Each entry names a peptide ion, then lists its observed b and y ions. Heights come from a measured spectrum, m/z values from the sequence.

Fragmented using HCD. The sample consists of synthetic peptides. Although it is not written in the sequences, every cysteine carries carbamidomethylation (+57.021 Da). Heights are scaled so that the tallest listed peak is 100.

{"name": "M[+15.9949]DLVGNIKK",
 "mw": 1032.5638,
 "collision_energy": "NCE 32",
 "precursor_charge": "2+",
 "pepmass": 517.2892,
 "peak_list": [[147.113,25,"y1+"],[263.070,83,"b2+"],[275.208,27,"y2+"],[329.716,1,"y6++"],[376.154,83,"b3+"],[386.258,9,"y7++"],[388.292,7,"y3+"],[443.771,2,"y8++"],[475.222,8,"b4+"],[502.335,5,"y4+"],[532.244,1,"b5+"],[559.356,100,"y5+"],[646.286,4,"b6+"],[658.425,99,"y6+"],[759.371,6,"b7+"],[771.509,47,"y7+"],[886.536,23,"y8+"]]}

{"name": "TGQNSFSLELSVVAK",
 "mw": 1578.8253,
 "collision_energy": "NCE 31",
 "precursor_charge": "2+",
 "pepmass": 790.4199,
 "peak_list": [[147.113,29,"y1+"],[159.076,21,"b2+"],[218.150,48,"y2+"],[287.135,38,"b3+"],[317.218,45,"y3+"],[401.178,15,"b4+"],[416.287,23,"y4+"],[488.210,15,"b5+"],[503.319,38,"y5+"],[616.403,39,"y6+"],[635.278,5,"b6+"],[745.445,46,"y7+"],[858.529,46,"y8+"],[945.562,100,"y9+"],[964.437,3,"b9+"],[1092.630,59,"y10+"],[1164.553,3,"b11+"],[1179.662,47,"y11+"],[1293.705,39,"y12+"]]}

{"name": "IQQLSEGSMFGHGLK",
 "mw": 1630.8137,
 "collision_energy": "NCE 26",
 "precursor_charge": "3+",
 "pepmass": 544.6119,
 "peak_list": [[147.113,24,"y1+"],[242.150,69,"b2+"],[260.197,5,"y2+"],[317.218,7,"y3+"],[370.208,6,"b3+"],[395.207,8,"y7++"],[454.277,4,"y4+"],[467.234,8,"y9++"],[511.299,20,"y5+"],[531.755,14,"y10++"],[575.271,31,"y11++"],[631.814,34,"y12++"],[658.367,41,"y6+"],[695.843,100,"y13++"],[699.367,6,"b6+"],[759.872,37,"y14++"],[789.408,13,"y7+"],[876.440,5,"y8+"],[933.461,26,"y9+"],[1062.504,5,"y10+"],[1149.536,19,"y11+"]]}

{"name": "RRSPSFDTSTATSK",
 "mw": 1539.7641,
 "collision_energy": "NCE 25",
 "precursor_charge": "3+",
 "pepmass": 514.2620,
 "peak_list": [[147.113,46,"y1+"],[200.624,10,"b3++"],[234.145,45,"y2+"],[292.667,4,"b5++"],[335.193,12,"y3+"],[366.201,3,"b6++"],[406.230,6,"y4+"],[423.714,100,"b7++"],[474.238,5,"b8++"],[568.278,11,"b10++"],[594.309,4,"y6+"],[603.797,46,"b11++"],[654.321,90,"b12++"],[695.357,34,"y7+"],[697.837,81,"b13++"],[810.384,6,"y8+"],[957.452,3,"y9+"],[1141.537,3,"y11+"]]}

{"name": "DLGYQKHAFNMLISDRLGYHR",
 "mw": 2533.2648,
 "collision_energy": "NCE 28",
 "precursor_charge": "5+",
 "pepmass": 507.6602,
 "peak_list": [[156.593,1,"y2++"],[175.119,5,"y1+"],[229.118,6,"b2+"],[286.140,2,"b3+"],[312.178,1,"y2+"],[335.174,2,"y8+++"],[372.868,3,"y9+++"],[401.228,4,"y6++"],[449.203,1,"b4+"],[454.243,1,"y11+++"],[457.230,1,"b8++"],[458.741,3,"y7++"],[475.241,1,"y3+"],[502.257,69,"y8++"],[530.764,2,"b9++"],[532.263,1,"y4+"],[558.799,100,"y9++"],[587.786,34,"b10++"],[610.646,1,"y15+++"],[615.341,17,"y10++"],[653.306,21,"b11++"],[680.861,2,"y11++"],[687.351,1,"b18+++"],[696.030,1,"y17+++"],[709.848,5,"b12++"],[737.883,3,"y12++"],[846.936,1,"y14++"]]}

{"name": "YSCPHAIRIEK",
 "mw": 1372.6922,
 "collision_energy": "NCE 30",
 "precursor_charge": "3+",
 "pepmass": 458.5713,
 "peak_list": [[147.113,8,"y1+"],[251.103,8,"b2+"],[276.155,3,"y2+"],[323.126,2,"b5++"],[365.235,2,"y6++"],[389.239,2,"y3+"],[411.133,1,"b3+"],[433.764,51,"y7++"],[482.290,86,"y8++"],[545.341,5,"y4+"],[562.306,27,"y9++"],[605.822,100,"y10++"],[614.301,2,"b10++"],[658.425,11,"y5+"],[729.462,30,"y6+"],[866.521,14,"y7+"],[963.573,25,"y8+"]]}

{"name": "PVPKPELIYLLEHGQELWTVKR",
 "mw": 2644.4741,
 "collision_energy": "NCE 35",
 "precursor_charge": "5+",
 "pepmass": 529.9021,
 "peak_list": [[175.119,47,"y1+"],[197.128,92,"b2+"],[252.169,17,"y4++"],[268.169,16,"y6+++"],[294.181,7,"b3+"],[303.214,20,"y2+"],[345.208,18,"y5++"],[401.750,9,"y6++"],[402.282,39,"y3+"],[418.563,14,"y10+++"],[437.773,9,"b8++"],[466.272,10,"y7++"],[499.272,9,"y12+++"],[503.330,100,"y4+"],[519.305,15,"b9++"],[529.636,20,"b14+++"],[558.812,23,"y9++"],[591.321,24,"y14+++"],[627.341,64,"y10++"],[691.862,23,"y11++"],[742.076,77,"y18+++"],[748.404,45,"y12++"],[761.456,15,"b7+"],[802.493,12,"y6+"],[804.946,45,"y13++"],[886.478,63,"y14++"],[922.501,11,"b16++"],[931.536,11,"y7+"],[943.020,25,"y15++"],[999.562,26,"y16++"],[1064.083,17,"y17++"],[1116.616,22,"y9+"]]}